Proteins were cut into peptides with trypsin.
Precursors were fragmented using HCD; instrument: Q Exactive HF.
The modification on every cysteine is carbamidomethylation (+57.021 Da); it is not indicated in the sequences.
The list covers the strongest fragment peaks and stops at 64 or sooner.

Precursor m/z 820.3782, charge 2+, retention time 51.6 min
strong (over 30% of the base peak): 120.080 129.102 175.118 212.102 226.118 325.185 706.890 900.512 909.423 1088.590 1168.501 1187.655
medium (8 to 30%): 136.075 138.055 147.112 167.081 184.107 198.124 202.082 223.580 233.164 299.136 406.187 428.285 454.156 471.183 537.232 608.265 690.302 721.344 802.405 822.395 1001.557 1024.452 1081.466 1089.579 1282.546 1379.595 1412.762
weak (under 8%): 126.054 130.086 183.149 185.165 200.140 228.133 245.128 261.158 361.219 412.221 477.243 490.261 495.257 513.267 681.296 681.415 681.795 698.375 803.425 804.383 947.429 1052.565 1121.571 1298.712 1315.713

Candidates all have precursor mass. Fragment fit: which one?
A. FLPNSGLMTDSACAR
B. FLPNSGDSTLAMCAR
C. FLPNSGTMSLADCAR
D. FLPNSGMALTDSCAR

Candidate B.

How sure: firm
Matched peaks: {"y1": 175.12, "y3": 406.19, "y4": 537.23, "y5": 608.27, "y6": 721.34, "y7": 822.40, "y8": 909.42, "y9": 1024.45, "y10": 1081.47, "y11": 1168.50, "y12": 1282.55, "y13": 1379.60, "y13 2+": 690.30, "b2": 261.16, "y7-H2O": 804.38, "y13-H2O 2+": 681.30, "y13-NH3 2+": 681.80, "a2": 233.16, "internal PNS": 299.14, "internal LPN": 325.19, "internal PNSGD": 471.18, "Imm-F": 120.08}
Apparently also in the isolation window: KVPQVSTPTLVEVSR, 2+, precursor 820.47. Ions: y3 361.22, y4 490.26, y8 900.51, y9 1001.56, y10 1088.59, y11 1187.66, y12 1315.71, y13 1412.76